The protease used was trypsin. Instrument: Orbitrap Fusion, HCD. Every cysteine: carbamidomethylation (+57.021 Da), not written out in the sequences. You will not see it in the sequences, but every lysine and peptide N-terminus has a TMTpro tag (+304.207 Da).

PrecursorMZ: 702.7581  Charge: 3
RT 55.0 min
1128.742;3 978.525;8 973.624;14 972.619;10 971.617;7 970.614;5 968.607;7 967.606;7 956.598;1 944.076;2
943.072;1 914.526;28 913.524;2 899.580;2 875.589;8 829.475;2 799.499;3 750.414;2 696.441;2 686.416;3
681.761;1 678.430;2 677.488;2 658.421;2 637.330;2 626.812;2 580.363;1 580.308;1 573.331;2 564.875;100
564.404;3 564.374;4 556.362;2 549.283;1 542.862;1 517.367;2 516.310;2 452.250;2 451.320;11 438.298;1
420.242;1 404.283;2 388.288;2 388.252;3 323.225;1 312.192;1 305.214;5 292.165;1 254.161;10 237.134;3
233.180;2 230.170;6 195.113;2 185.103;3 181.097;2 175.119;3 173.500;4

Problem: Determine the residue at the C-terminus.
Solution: It is lysine (K).

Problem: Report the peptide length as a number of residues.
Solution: Length: 13 residues.

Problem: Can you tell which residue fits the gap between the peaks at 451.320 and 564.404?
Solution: The separation is 113.084, consistent with leucine or isoleucine (L/I) at residue mass 113.084.

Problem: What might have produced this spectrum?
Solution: M(+15.99)QGILDPRPTIIK
Probability correct: 0.99

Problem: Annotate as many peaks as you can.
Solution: y(1)+ (451.320), y(2)+ (564.404), y(3)+ (677.488), y(5)+ (875.589), y(5)++ (438.298), y(7)+ (1128.742), y(7)++ (564.875), b(1)+ (452.250), b(2)+ (580.308), b(3)+ (637.330), b(4)+ (750.414), b(6)+ (978.525), y(7)-NH3++ (556.362), b(2)-CH4SO+ (516.310), b(3)-CH4SO+ (573.331), b(4)-CH4SO+ (686.416), b(5)-CH4SO+ (799.499), b(6)-CH4SO+ (914.526), PR internal (254.161), PTI internal (312.192), PRPTII internal (678.430), cleaved tag (305.214)

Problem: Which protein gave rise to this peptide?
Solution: Gephyrin (Gphn, Q03555), residues 678 to 690.